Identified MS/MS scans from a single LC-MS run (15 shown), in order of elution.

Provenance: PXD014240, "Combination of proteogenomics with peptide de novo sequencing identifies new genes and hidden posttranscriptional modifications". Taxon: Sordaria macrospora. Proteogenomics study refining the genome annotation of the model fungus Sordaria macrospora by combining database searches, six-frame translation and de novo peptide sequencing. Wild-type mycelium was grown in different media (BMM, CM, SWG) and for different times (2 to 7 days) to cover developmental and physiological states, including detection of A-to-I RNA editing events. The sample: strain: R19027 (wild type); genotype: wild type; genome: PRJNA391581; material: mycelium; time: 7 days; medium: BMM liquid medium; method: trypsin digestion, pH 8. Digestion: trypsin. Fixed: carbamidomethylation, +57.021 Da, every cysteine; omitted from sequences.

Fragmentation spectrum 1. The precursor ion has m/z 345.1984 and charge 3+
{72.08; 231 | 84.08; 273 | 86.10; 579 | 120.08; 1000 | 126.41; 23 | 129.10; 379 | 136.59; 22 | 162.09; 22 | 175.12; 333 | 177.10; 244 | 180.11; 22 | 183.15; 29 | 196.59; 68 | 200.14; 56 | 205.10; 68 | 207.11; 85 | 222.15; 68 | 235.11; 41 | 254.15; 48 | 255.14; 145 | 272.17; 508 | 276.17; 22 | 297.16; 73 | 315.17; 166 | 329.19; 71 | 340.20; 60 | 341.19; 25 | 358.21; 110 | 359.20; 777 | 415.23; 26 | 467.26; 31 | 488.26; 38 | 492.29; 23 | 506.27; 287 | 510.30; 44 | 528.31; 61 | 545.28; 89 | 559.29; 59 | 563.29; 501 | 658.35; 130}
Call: AKGTLGFSPR
Chance of being right: 98%
Not ruled out: none
Mods: none
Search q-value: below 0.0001
Neutral mass: 1032.573 Da
Peak annotations:
immonium K-17 84.08
immonium L/I 86.10
y2^2 136.59
y1 175.12
GF-28 internal 177.10
y3^2 180.11
b2 200.14
GF internal 205.10
FS-28 internal 207.11
FS internal 235.11
y2-17 255.14
y2 272.17
b7-18^2 329.19
b4-18 340.20
y3-18 341.19
b4 358.21
y3 359.20
y4-18 488.26
y4 506.27
b6-18 510.30
b6 528.31
y5-18 545.28
y5 563.29
b7-17 658.35

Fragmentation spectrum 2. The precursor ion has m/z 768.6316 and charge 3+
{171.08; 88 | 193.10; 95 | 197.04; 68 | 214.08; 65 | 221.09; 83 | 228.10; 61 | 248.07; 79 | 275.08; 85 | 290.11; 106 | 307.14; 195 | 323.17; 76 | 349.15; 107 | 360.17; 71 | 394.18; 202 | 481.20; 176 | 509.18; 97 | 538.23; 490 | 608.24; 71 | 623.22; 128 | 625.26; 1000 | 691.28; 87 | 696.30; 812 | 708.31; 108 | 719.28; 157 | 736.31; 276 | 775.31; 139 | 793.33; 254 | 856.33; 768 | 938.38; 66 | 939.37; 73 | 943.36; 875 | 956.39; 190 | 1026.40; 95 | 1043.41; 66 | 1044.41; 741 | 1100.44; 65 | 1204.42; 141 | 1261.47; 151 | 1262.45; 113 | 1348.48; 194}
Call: YGQCGGIGYSGCTSCASGSSCK
Chance of being right: 99%
Not ruled out: none
Mods: only the fixed ones
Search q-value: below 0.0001
Neutral mass: 2302.873 Da
Peak annotations:
a2 193.10
b2 221.09
SC internal 248.07
CGG internal 275.08
y2-17 290.11
y2 307.14
b3 349.15
y3 394.18
y4 481.20
b4 509.18
y5 538.23
y6-17 608.24
b6 623.22
y6 625.26
y7 696.30
a7 708.31
b7-17 719.28
b7 736.31
b8-18 775.31
b8 793.33
y8 856.33
b9-18 938.38
b9-17 939.37
y9 943.36
b9 956.39
b10-17 1026.40
b10 1043.41
y10 1044.41
b11 1100.44
y11 1204.42
y12 1261.47
y13 1348.48

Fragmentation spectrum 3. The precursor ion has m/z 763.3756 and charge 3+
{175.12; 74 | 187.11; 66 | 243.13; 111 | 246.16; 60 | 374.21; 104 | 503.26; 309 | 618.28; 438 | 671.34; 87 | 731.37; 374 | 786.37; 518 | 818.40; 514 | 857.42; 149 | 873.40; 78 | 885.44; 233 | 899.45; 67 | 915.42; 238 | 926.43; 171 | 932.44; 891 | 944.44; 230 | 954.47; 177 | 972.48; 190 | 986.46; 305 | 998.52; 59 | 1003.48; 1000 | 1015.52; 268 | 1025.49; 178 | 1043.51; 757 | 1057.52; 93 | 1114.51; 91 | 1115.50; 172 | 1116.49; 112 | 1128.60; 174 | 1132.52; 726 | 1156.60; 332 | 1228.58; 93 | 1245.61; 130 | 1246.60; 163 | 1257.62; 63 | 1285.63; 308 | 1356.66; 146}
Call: RKEAGEDVSALEANSLDEQAR
Chance of being right: 99%
Not ruled out: none
Mods: none
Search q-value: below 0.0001
Neutral mass: 2287.105 Da
Peak annotations:
y1 175.12
VS internal 187.11
LE internal 243.13
y2 246.16
y3 374.21
y4 503.26
y5 618.28
b6 671.34
y6 731.37
b7 786.37
y7 818.40
b8 885.44
y8-17 915.42
y8 932.44
b9-18 954.47
b9 972.48
y9-17 986.46
y9 1003.48
a10 1015.52
b10-18 1025.49
b10 1043.51
y10-18 1114.51
y10-17 1115.50
a11 1128.60
y10 1132.52
b11 1156.60
y11-17 1228.58
y11 1245.61
b12 1285.63

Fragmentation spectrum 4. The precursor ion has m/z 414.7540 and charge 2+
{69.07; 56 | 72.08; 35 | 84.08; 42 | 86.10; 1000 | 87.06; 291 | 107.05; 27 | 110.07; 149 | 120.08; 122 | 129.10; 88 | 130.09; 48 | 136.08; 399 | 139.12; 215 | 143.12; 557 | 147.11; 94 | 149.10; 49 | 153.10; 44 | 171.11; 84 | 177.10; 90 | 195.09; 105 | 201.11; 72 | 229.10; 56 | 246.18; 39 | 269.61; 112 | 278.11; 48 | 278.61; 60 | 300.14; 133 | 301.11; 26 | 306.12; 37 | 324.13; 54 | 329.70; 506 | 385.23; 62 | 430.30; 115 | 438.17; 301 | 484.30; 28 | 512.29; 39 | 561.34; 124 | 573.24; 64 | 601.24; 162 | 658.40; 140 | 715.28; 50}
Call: GIPMALVK
Chance of being right: 99%
Not ruled out: none
Mods: none
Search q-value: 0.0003
Neutral mass: 827.493 Da
Peak annotations:
immonium V 72.08
immonium K-17 84.08
immonium L/I 86.10
y1-18 129.10
y1-17 130.09
a2 143.12
y1 147.11
b2-18 153.10
b2 171.11
PM-28 internal 201.11
PM internal 229.10
y2 246.18
PMA internal 300.14
y6^2 329.70
y4 430.30
PMALV internal 512.29
y5 561.34
y6 658.40

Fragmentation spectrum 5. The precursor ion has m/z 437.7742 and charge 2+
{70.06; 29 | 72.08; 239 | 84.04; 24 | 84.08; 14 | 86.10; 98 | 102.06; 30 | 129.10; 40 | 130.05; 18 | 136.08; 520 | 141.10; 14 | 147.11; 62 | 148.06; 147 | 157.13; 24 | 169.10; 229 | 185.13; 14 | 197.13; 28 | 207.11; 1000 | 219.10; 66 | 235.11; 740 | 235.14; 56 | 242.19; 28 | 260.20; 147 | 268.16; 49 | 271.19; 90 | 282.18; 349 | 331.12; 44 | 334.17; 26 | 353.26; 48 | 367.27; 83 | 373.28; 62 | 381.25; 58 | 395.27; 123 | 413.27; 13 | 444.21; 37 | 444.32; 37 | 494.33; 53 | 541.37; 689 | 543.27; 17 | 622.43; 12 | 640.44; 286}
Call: AYVPAILK
Chance of being right: 99%
Not ruled out: none
Mods: none
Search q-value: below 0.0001
Neutral mass: 873.534 Da
Peak annotations:
immonium P 70.06
immonium V 72.08
immonium K-17 84.08
immonium L/I 86.10
y1-18 129.10
immonium Y 136.08
PA-28 internal 141.10
y1 147.11
AI-28 internal 157.13
PA internal 169.10
AI internal 185.13
VP internal 197.13
a2 207.11
b2 235.11
y2-18 242.19
y2 260.20
VPA internal 268.16
y5^2 271.19
PAI internal 282.18
b3 334.17
y3 373.28
VPAI internal 381.25
PAIL internal 395.27
y4 444.32
y5 541.37
y6 640.44

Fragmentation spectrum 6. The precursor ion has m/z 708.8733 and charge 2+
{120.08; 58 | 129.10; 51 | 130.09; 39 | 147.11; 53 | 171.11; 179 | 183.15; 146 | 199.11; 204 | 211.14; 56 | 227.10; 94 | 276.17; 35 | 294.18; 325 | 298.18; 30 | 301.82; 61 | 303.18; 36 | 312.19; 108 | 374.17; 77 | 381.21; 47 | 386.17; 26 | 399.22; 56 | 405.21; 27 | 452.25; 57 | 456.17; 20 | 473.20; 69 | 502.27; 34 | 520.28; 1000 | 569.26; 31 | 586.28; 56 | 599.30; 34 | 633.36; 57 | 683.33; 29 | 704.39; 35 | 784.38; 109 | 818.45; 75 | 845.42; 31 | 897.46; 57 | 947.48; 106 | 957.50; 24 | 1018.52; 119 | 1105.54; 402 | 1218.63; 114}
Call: TPISAENAIPEFK
Chance of being right: 99%
Not ruled out: none
Mods: none
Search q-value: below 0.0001
Neutral mass: 1415.732 Da
Peak annotations:
immonium F 120.08
y1-18 129.10
y1-17 130.09
y1 147.11
a2 171.11
PI-28 internal 183.15
b2 199.11
PI internal 211.14
PE internal 227.10
y2-18 276.17
y2 294.18
PIS internal 298.18
b3 312.19
PEF internal 374.17
b4-18 381.21
AENA internal 386.17
b4 399.22
y3-18 405.21
b5-18 452.25
y4-18 502.27
y4 520.28
b6 599.30
y5 633.36
y6 704.39
b8 784.38
y7 818.45
b9 897.46
y8 947.48
y9 1018.52
y10 1105.54
y11 1218.63

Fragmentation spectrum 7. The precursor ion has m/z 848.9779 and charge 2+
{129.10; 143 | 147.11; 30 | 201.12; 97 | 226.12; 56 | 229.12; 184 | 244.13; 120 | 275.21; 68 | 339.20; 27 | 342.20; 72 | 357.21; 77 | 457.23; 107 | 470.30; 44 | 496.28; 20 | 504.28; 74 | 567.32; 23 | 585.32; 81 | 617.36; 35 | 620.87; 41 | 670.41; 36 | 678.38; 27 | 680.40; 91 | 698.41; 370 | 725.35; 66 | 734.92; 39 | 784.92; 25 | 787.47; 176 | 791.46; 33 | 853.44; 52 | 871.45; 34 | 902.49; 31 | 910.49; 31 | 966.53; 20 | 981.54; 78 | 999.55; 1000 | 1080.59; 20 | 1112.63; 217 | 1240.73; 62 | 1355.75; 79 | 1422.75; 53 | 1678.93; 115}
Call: DLLDKIPDGLIGGDKK
Chance of being right: 99%
Not ruled out: none
Mods: none
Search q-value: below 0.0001
Neutral mass: 1695.941 Da
Peak annotations:
y1-18 129.10
y1 147.11
a2 201.12
b2 229.12
DK internal 244.13
y2 275.21
b3 342.20
LDK internal 357.21
b4 457.23
LLDK internal 470.30
PDGLI internal 496.28
y5 504.28
b5-18 567.32
b5 585.32
y6 617.36
y12^2 620.87
a6 670.41
y13^2 678.38
b6-18 680.40
b6 698.41
y14^2 734.92
y8 787.47
y15^2 791.46
y9 902.49
b8 910.49
y10-18 981.54
y10 999.55
b10 1080.59
y11 1112.63
y12 1240.73
y13 1355.75
b14 1422.75

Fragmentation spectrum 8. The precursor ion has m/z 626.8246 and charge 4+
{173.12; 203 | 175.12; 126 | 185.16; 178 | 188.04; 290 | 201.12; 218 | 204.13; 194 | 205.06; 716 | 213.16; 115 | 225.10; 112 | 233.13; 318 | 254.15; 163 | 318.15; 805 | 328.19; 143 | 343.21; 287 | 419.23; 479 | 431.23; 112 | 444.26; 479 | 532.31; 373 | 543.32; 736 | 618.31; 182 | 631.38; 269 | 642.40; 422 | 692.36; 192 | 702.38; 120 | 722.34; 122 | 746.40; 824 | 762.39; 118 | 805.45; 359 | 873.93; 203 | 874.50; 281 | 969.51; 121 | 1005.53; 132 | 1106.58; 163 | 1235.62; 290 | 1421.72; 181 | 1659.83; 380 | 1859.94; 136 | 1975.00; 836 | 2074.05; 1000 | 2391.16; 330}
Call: IGM(ox)IVDLSHTSVETMKDVLGGTGK
Chance of being right: 99%
Not ruled out: none
Mods: oxidation on M3
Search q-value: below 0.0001
Neutral mass: 2503.269 Da
Peak annotations:
IV-28 internal 185.16
y2 204.13
GM(ox) internal 205.06
IV internal 213.16
SH internal 225.10
b3-64 254.15
b3 318.15
IVD internal 328.19
y5 419.23
b4 431.23
y6 532.31
y12^2 618.31
y7 631.38
y8 746.40
y17^2 873.93
y9 874.50
y10 1005.53
y11 1106.58
y12 1235.62
y14 1421.72
y16 1659.83
y18 1859.94
y19 1975.00
y20 2074.05
y23 2391.16
Apparently also in the isolation window: LSWGYNTSYYVVTPAR [z=3] - y1 175.12, b2 201.12, y3 343.21, y4 444.26, y5 543.32, y6 642.40

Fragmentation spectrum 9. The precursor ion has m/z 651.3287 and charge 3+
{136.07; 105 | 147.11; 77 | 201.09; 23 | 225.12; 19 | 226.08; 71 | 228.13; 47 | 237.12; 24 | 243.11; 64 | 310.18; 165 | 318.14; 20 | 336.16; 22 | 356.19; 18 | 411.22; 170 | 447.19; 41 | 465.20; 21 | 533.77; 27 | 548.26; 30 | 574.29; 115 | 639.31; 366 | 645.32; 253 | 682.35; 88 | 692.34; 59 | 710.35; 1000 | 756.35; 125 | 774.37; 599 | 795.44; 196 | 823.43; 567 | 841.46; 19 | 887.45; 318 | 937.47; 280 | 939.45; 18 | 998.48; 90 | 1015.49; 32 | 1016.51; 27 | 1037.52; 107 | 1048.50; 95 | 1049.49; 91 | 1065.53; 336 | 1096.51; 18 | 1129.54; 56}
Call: (pyro)-QLREEALNQLEAYTYK
Chance of being right: 99%
Not ruled out: none
Mods: cyclisation to pyroglutamate on the N-terminus
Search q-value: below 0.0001
Neutral mass: 1950.964 Da
Peak annotations:
immonium Y 136.07
y1 147.11
EA internal 201.09
b2 225.12
LN internal 228.13
NQ internal 243.11
y2 310.18
AYT-18 internal 318.14
AYT internal 336.16
y3 411.22
EAYT internal 465.20
y4 574.29
b5 639.31
y5 645.32
a6 682.35
b6-18 692.34
b6 710.35
y6-18 756.35
y6 774.37
a7 795.44
b7 823.43
y7 887.45
b8 937.47
y8-17 998.48
b9-17 1048.50
b9 1065.53

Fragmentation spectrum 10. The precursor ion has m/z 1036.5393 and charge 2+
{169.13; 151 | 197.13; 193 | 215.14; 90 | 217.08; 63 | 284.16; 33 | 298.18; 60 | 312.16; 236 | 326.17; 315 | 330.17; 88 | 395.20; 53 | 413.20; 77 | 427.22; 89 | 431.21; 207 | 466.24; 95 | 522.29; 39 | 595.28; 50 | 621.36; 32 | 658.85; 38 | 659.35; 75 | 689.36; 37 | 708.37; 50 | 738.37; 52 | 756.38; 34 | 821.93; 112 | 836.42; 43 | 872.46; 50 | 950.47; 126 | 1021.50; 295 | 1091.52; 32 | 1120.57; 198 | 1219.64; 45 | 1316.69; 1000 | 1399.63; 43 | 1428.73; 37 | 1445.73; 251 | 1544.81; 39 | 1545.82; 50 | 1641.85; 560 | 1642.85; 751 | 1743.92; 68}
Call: DTITPVEPVVANQLEAGYR
Chance of being right: 99%
Not ruled out: none
Mods: none
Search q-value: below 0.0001
Neutral mass: 2071.064 Da
Peak annotations:
PV-28 internal 169.13
PV internal 197.13
TI internal 215.14
b2 217.08
TPV internal 298.18
b3-18 312.16
PVE internal 326.17
b3 330.17
y3 395.20
b4-18 413.20
TPVE internal 427.22
b4 431.21
y4 466.24
PVEPV internal 522.29
y5 595.28
PVEPVV internal 621.36
y12^2 658.85
y6 708.37
b7-18 738.37
b7 756.38
y7 836.42
y8 950.47
y9 1021.50
y10 1120.57
y11 1219.64
y12 1316.69
y13-17 1428.73
y13 1445.73
y14 1544.81
y14 13C 1545.82
y15 1641.85
y15 13C 1642.85

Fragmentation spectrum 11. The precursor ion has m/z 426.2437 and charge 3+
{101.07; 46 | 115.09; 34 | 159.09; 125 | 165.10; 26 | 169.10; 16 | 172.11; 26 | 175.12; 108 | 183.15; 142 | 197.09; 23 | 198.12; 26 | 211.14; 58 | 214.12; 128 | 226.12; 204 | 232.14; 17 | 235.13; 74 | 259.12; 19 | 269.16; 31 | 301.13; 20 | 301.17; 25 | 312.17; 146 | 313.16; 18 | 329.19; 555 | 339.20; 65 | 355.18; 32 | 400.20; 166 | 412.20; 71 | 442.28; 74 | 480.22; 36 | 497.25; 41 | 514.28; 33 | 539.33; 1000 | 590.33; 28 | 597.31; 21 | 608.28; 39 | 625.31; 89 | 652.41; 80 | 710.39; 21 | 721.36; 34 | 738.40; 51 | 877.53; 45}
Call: VNWPQLPLPGR
Chance of being right: 99%
Not ruled out: none
Mods: none
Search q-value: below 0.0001
Neutral mass: 1275.709 Da
Peak annotations:
immonium Q 101.07
immonium W 159.09
y3^2 165.10
y1 175.12
LP-28 internal 183.15
b2-17 197.09
PQ-28 internal 198.12
LP internal 211.14
b2 214.12
PQ internal 226.12
y2 232.14
NW internal 301.13
y3-17 312.17
y3 329.19
PQL internal 339.20
b3 400.20
WPQ internal 412.20
y4 442.28
b4-17 480.22
b4 497.25
y5 539.33
a5 597.31
b5-17 608.28
b5 625.31
y6 652.41
a6 710.39
b6 738.40
y8 877.53

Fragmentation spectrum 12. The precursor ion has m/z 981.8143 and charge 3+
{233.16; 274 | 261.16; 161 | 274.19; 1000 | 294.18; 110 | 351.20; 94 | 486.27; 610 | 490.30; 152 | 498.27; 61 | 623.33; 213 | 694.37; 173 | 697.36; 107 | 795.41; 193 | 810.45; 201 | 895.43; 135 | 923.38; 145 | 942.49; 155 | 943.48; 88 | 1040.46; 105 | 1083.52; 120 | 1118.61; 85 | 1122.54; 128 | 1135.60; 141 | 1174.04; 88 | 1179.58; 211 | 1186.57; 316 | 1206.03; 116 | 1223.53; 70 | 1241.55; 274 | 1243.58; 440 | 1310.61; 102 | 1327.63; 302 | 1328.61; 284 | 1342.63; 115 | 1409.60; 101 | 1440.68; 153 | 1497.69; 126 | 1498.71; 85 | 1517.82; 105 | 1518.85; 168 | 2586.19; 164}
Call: IFPPGVFQALSGEEDLGPM(ox)FTAHPDVR
Chance of being right: 90%
Not ruled out: none
Mods: oxidation on M19
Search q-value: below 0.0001
Neutral mass: 2942.421 Da
Peak annotations:
a2 233.16
b2 261.16
y2 274.19
PPGV internal 351.20
y4 486.27
PPGVF internal 498.27
y5 623.33
y6 694.37
y7 795.41
y8 942.49
y10 1186.57
y11 1243.58

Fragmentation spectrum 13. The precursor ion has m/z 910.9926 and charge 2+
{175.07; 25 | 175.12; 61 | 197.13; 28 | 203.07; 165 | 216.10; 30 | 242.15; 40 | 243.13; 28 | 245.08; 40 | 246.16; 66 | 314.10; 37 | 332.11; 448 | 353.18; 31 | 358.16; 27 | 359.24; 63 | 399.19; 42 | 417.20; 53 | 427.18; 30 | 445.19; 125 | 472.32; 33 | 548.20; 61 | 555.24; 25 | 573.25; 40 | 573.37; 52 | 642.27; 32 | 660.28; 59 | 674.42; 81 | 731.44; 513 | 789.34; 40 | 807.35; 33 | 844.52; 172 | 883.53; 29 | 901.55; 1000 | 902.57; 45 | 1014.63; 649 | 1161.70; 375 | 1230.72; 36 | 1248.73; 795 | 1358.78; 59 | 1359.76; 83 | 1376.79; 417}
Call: SDEIQSFLGLGTTLLAR
Chance of being right: 99%
Not ruled out: none
Mods: none
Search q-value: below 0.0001
Neutral mass: 1819.971 Da
Peak annotations:
a2 175.07
y1 175.12
b2 203.07
QS internal 216.10
IQ internal 242.15
EI internal 243.13
DE internal 245.08
y2 246.16
b3-18 314.10
b3 332.11
DEI internal 358.16
y3 359.24
a4 417.20
b4-18 427.18
b4 445.19
y4 472.32
b5-18 555.24
b5 573.25
y5 573.37
b6-18 642.27
b6 660.28
y6 674.42
y7 731.44
b7-18 789.34
b7 807.35
y8 844.52
y9-18 883.53
y9 901.55
y10 1014.63
y11 1161.70
y12-18 1230.72
y12 1248.73
y13-18 1358.78
y13-17 1359.76
y13 1376.79

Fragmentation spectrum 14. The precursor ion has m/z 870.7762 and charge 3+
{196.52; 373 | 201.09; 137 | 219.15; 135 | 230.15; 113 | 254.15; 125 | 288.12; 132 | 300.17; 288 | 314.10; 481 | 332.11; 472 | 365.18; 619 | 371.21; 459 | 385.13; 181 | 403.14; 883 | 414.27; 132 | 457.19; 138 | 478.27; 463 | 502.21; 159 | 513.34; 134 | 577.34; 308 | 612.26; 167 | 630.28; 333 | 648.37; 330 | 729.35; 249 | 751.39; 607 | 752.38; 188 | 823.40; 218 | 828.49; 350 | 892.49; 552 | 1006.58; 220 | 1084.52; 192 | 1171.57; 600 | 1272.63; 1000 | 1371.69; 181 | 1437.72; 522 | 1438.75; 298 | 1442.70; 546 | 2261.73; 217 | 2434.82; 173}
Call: DSEAVGAVGTSTVGSSEAIMLAVLAM(ox)K
Chance of being right: 90%
Not ruled out: none
Mods: oxidation on M26
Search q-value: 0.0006
Neutral mass: 2609.307 Da
Peak annotations:
EA internal 201.09
y2-64 230.15
SEA internal 288.12
b3-18 314.10
b3 332.11
y3 365.18
b4-18 385.13
b4 403.14
y4-64 414.27
y4 478.27
b5 502.21
y5-64 513.34
y5 577.34
b7-18 612.26
b7 630.28
y6 648.37
b8 729.35
y8 892.49

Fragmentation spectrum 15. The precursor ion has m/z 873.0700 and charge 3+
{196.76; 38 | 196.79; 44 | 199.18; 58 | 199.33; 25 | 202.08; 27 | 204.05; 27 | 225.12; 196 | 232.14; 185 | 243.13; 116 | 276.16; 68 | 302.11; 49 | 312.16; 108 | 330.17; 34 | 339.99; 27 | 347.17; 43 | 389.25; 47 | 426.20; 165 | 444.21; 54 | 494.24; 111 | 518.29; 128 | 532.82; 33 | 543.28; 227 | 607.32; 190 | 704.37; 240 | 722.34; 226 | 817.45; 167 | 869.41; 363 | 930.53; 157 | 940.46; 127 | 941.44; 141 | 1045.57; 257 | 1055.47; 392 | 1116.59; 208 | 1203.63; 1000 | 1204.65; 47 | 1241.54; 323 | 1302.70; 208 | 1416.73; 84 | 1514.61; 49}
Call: ILGSWSSGPFADSAWDAFDLFDGR
Chance of being right: 90%
Not ruled out: none
Mods: none
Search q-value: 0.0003
Neutral mass: 2616.188 Da
Peak annotations:
a2 199.18
y2 232.14
y3 347.17
y4 494.24
y5 607.32
y6 722.34
y7 869.41
y8 940.46
y9 1055.47
y10 1241.54